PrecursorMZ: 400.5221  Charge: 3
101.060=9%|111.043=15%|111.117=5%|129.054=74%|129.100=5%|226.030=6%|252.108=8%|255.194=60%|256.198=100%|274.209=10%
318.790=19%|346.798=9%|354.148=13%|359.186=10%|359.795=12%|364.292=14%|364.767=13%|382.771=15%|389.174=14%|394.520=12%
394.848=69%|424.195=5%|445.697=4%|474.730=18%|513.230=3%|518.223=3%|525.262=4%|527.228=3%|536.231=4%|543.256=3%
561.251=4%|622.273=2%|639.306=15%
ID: NHTAHNQSYK - firm
Molecular formula: C50H74N18O17; Monoisotopic mass: 1198.5479 Da; Error: -2.9 ppm; Intensity explained: 27%; Bond coverage: 7 of 9; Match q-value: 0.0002; Observed mass: 1198.544 Da; Order taken from the database: T3-A4, Q7-S8
Fragment assignments:
ion	m/z
y4	525.262
y5	639.306
y8++	474.730
y9++	543.256
b2	252.108
b4	424.195
b5	561.251
b8++	445.697
b9++	527.228
y5-NH3	622.273
b9-H2O++	518.223
precursor-H2O+++	394.520
precursor-NH3+++	394.848

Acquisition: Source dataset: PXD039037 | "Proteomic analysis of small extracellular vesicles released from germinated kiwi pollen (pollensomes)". Sample source (organism): Actinidia chinensis. Experimental condition: material: extracellular vesicles from pollen; treatment: germinated pollen; medium: germination medium (10% sucrose, boric acid, calcium nitrate). The protease used was trypsin. Run on TripleTOF 6600.